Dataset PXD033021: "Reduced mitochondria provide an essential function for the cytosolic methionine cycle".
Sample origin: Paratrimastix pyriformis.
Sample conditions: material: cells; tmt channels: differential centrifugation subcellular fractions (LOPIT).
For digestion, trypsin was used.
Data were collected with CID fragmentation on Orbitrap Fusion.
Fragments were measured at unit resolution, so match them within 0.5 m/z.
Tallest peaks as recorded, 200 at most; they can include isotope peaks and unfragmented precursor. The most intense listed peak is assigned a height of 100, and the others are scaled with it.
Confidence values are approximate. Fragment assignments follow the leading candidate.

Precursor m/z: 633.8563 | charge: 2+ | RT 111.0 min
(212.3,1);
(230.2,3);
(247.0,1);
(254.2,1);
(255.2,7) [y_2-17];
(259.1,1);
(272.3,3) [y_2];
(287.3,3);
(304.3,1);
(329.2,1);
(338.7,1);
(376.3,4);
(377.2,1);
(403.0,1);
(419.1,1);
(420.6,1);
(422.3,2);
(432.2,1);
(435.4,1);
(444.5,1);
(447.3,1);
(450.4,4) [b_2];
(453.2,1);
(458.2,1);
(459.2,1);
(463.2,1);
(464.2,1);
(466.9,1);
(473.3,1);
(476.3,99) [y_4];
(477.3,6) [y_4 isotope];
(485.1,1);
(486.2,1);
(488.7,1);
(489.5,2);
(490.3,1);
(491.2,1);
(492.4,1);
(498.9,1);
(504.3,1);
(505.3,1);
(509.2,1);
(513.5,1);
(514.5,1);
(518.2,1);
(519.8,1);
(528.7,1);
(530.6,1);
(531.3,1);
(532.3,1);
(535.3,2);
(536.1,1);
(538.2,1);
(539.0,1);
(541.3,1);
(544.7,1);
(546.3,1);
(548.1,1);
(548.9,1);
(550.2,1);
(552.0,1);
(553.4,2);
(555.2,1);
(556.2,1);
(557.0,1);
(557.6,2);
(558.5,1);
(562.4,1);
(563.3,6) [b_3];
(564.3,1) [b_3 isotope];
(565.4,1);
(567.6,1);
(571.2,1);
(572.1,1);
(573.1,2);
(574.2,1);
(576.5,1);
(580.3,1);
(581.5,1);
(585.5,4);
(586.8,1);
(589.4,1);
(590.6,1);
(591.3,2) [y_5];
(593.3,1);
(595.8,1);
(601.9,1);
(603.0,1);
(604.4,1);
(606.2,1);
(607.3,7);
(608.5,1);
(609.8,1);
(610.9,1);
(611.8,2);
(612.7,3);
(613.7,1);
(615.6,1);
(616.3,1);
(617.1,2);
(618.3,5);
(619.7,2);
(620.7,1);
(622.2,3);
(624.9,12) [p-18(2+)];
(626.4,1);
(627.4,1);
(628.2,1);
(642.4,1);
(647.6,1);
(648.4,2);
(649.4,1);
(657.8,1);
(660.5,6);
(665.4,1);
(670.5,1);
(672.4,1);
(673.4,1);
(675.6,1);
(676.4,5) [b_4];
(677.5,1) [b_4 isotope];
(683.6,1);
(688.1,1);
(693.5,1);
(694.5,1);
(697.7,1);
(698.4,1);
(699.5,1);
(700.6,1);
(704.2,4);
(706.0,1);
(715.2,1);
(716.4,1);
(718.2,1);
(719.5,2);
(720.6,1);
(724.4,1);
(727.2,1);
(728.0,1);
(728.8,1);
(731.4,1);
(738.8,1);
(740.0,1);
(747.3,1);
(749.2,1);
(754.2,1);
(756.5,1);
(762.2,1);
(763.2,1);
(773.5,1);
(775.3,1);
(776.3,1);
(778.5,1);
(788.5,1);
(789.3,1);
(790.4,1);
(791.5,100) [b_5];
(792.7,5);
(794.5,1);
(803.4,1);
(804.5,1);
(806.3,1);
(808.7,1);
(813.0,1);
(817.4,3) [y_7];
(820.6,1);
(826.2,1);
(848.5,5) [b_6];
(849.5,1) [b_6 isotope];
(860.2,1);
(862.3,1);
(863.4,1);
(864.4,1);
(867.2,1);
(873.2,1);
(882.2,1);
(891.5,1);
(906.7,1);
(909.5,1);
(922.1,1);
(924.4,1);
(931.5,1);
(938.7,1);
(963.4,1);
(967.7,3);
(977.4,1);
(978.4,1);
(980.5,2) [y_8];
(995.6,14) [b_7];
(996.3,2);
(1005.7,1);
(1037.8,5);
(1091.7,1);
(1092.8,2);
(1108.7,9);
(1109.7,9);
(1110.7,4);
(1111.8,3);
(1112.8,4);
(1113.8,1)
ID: (tmt)-GYLLDGFPR (almost certain, 99%)
PTMs: a TMT 6/10/11-plex tag on the N-terminus
Molecular formula: C57[13C]4H92N13[15N]O15
Calculated monoisotopic mass: 1265.6971 Da
Share of listed intensity explained: 56%
Bonds covered: 7 of 8
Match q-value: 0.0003
Protein: Adenylate kinase 2 (PAPYR_5183, A0ABQ8UI60)
Residues whose order the peaks leave open: P8-R9